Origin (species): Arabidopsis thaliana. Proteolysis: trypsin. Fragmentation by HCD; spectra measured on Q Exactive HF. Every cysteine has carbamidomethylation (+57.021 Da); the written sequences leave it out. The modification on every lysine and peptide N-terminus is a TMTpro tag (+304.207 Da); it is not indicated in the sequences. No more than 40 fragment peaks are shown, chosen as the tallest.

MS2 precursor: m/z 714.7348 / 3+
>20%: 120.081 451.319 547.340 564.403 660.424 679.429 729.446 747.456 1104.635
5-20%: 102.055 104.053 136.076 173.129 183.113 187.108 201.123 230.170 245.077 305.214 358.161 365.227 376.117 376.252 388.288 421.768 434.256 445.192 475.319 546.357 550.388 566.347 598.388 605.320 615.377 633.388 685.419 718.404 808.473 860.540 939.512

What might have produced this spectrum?
1. ELISLEDVMEDLK: confident

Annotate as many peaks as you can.
102.055 → immonium E
104.053 → immonium M
173.129 → internal IS-CO
183.113 → internal IS-H2O
201.123 → internal IS
245.077 → internal ED
305.214 → cleaved tag
358.161 → internal LED
376.117 → internal MED
434.256 → b(1)
445.192 → internal SLED
451.319 → y(1)
547.340 → b(2)
564.403 → y(2)
660.424 → b(3)
679.429 → y(3)
729.446 → b(4)-H2O
747.456 → b(4)
808.473 → y(4)
860.540 → b(5)
939.512 → y(5)

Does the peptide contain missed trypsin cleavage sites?
None present.

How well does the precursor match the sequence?
The calculated m/z is 714.7335, so the error is +1.8 ppm.

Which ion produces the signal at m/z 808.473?
m/z 808.473 is y(4): the last 4 residues (EDLK), charge 1+.